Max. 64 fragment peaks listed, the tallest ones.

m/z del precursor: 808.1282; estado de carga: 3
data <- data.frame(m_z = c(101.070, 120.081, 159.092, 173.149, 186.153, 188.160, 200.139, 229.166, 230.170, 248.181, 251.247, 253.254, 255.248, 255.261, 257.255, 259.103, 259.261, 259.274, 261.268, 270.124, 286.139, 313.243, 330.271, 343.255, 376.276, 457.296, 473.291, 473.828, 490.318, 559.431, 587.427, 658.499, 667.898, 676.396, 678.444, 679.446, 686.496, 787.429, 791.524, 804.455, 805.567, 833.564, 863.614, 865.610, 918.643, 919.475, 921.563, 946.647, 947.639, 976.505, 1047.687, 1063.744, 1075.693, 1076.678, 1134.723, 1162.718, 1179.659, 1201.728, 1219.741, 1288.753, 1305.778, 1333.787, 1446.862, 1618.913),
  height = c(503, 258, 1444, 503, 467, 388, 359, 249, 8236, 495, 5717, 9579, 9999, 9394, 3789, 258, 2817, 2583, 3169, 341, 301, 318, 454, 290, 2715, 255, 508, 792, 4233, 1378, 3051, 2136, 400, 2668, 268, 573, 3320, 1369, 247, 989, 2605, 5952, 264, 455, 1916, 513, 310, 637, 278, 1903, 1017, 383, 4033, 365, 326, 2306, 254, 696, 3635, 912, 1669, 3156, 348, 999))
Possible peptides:
1. (tmt)-K(tmt)VFIESGNLGDQWNK(tmt)	very high
Formula: C102[13C]12H179N24[15N]3O30
Calculated monoisotopic mass: 2421.3625 Da
Error: +0.1 ppm
Intensity explained: 50%
Backbone bonds with an ion: 14 of 14
Source protein: Uncharacterized protein (MGAL_10B013252, A0A8B6GPB5)
Residues: 76-90
Species: Mytilus galloprovincialis
Observed mass: 2421.363 Da
Labelled peaks:
immonium Q 101.070
immonium F 120.081
immonium W 159.092
tag ion 230.170
int. SGN 259.103
int. LGD 286.139
y1 376.276
y2-NH3 473.291
b4++ 473.828
y2 490.318
a1 559.431
b1 587.427
a2 658.499
y3 676.396
b2 686.496
y4-NH3 787.429
y4 804.455
a3 805.567
b3 833.564
y5 919.475
b4 946.647
y6 976.505
b5 1075.693
a6 1134.723
b6 1162.718
b7-H2O 1201.728
b7 1219.741
b8 1333.787
b9 1446.862
b11 1618.913

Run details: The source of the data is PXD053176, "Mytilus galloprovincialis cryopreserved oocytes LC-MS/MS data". Source organism: Mytilus galloprovincialis. The study tests how two cryoprotectants, dimethyl sulfoxide and ethylene glycol, affect Mediterranean mussel oocytes, either alone with flash freezing or followed by monitored slow freezing, against seawater controls. Oocytes from four females were split into five treatments. The 20 samples were TMT-labelled and pooled, so each run holds a mix of conditions. Recorded for this sample: material: oocytes; multiplexed conditions: seawater control, DMSO 1.5 M, ethylene glycol 1.5 M, each cryoprotectant with flash freezing or monitored slow freezing; fraction: 7. Protein digestion was performed with trypsin. The instrument in this experiment was LTQ Orbitrap Elite.